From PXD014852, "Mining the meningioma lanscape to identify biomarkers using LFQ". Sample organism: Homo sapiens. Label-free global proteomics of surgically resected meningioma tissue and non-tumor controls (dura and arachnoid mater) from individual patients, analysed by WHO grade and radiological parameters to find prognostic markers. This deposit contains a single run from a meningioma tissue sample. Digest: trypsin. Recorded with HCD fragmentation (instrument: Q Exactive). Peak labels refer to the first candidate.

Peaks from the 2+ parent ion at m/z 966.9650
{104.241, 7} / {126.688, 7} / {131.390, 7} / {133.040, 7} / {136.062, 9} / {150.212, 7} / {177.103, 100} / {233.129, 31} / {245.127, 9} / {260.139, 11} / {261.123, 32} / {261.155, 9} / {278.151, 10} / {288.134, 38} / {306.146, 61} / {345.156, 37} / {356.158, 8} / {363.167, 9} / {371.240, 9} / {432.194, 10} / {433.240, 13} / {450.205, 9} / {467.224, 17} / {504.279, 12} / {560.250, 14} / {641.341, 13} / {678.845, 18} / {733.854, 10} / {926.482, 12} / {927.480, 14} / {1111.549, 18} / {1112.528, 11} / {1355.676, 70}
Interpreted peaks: 261.16 y2 +NK, 433.24 y4 +TA, 504.28 y5 +A, 641.34 y6 +H, 926.48 y9 +GVE, 1111.55 y11 +GQ, 1355.68 y13 +PF, 306.15 b2 +(+57.02)-FT, 363.17 b3 +G, 450.21 b4 +S, 733.85 y14-NH3²⁺, 288.13 b2-H2O, 345.16 b3-H2O, 432.19 b4-H2O, 560.25 b5-H2O, 177.10 a1, 278.15 a2
Proposed peptides:
* (+57.02)-FTGSQPFGQGVEHATANK (prob. 70%)
* something else (prob. 30%)
Observed mass: 1931.915 Da